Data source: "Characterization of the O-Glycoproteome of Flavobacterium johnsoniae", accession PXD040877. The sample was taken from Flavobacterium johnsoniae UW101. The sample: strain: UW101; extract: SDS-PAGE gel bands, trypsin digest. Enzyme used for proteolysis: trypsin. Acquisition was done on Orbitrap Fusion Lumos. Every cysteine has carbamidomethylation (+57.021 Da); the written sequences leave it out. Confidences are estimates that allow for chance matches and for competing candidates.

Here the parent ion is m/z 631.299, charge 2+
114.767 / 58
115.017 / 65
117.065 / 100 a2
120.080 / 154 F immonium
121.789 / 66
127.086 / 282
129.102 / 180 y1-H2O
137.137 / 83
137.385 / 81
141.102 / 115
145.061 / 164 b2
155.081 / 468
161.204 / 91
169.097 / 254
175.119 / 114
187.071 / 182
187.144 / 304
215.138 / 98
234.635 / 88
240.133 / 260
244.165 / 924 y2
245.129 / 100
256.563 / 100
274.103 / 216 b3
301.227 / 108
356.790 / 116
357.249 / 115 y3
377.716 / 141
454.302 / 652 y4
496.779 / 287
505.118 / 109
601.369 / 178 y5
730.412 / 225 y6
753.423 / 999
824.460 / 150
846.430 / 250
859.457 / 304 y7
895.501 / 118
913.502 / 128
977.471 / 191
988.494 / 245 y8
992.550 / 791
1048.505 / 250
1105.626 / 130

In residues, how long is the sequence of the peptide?
A total of 11 residues.

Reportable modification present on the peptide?
Modifications to report: none.

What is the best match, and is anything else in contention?
1) SGEEEEFPLPK - 0.99

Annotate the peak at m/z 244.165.
Ion y2 is the peak at m/z 244.165: the last 2 residues (PK), charge 1+.

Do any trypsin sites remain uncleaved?
It has none.

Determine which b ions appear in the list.
b2 and b3.

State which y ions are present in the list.
y2, y3, y4, y5, y6, y7 and y8.